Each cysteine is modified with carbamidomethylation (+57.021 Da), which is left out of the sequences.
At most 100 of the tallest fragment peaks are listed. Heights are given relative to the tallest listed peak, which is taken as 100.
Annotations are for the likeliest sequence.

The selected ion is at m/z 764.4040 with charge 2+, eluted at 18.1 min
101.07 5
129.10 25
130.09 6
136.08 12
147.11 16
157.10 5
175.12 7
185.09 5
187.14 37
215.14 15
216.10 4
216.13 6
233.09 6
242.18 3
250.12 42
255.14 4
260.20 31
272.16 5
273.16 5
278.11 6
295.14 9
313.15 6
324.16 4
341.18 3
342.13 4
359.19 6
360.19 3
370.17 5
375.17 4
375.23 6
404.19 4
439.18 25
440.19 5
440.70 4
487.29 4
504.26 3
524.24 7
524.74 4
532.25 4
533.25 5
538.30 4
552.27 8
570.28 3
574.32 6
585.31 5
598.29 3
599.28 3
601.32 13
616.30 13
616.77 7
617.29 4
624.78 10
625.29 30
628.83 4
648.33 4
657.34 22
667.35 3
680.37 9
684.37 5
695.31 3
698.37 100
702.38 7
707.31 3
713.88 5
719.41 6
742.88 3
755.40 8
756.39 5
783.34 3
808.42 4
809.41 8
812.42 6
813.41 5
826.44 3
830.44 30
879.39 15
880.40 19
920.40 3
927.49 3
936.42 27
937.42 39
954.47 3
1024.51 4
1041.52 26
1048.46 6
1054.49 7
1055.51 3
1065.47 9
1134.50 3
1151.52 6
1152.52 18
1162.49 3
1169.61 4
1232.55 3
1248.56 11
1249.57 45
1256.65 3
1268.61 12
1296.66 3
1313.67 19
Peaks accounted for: 101.07 -> immonium Q | 129.10 -> y1-H2O | 130.09 -> y1-NH3 | 147.11 -> y1 | 187.14 -> a2 | 215.14 -> b2 | 216.10 -> internal SQ | 216.13 -> internal SK | 255.14 -> internal GSK-H2O | 260.20 -> y2 | 272.16 -> b3 | 273.16 -> internal GSK | 324.16 -> internal PPE | 341.18 -> b4-H2O | 342.13 -> internal PED | 359.19 -> b4 | 360.19 -> internal GSKS | 375.23 -> y3 | 439.18 -> internal PPED | 487.29 -> b5 | 504.26 -> y4 | 552.27 -> internal PPEDI | 574.32 -> b6 | 585.31 -> y10++ | 601.32 -> y5 | 628.83 -> y11++ | 648.33 -> y12-H2O++ | 657.34 -> y12++ | 680.37 -> y6-H2O | 684.37 -> b7-H2O | 698.37 -> y6 | 702.38 -> b7 | 713.88 -> y13++ | 755.40 -> prec-H2O++ | 808.42 -> y7-H2O | 809.41 -> y7-NH3 | 812.42 -> b8-H2O | 813.41 -> b8-NH3 | 826.44 -> y7 | 830.44 -> b8 | 927.49 -> b9 | 1041.52 -> y9 | 1169.61 -> y10 | 1256.65 -> y11 | 1268.61 -> b12 | 1313.67 -> y12
Proposed sequence: TLGSKSQQPPEDIK
Estimated confidence: very strong
Modified residues: none
Formula: C65H110N18O24
Mass error: -0.4 ppm
Cleavages seen: 13 of 13
Observed mass: 1526.793 Da

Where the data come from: The sample: run type: standard. Frag. method: HCD. The peptides are synthetic standards.